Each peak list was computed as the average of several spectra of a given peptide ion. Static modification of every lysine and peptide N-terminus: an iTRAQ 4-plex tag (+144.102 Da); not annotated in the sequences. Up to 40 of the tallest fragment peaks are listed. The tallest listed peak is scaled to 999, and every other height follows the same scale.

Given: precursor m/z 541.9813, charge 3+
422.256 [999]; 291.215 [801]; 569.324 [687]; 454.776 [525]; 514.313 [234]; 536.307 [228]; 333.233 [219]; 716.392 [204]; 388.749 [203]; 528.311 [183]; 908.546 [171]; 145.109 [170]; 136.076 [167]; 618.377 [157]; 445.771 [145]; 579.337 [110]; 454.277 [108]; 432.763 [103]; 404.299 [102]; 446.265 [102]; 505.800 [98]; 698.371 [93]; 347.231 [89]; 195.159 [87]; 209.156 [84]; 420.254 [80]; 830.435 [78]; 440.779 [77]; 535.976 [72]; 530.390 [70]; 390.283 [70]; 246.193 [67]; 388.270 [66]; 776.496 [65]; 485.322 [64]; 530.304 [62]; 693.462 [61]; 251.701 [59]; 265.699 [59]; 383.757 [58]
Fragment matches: imm. Y 136.076 | whole tag 145.109 | b1(2+) 209.156 | b2(2+) 265.699 | y1 291.215 | b3(2+) 347.231 | b4-18(2+) 388.749 | y2 422.256 | b5-18(2+) 445.771 | b5-17(2+) 446.265 | b5(2+) 454.776 | b6(2+) 528.311 | b2 530.390 | prec-18(3+) 535.976 | prec-17(3+) 536.307 | y3 569.324 | y4 716.392 | b4-18 776.496 | y5 830.435 | b5 908.546
Top candidate: KLYTNFFMK (prob. 99%)
Elemental formula: C70[13C]9H122N15[15N]3O16S
Intensity explained: 72%
Bond coverage: 8 of 8

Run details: The sample analysed here came from Plasmodium falciparum. Which fragmentation method? HCD.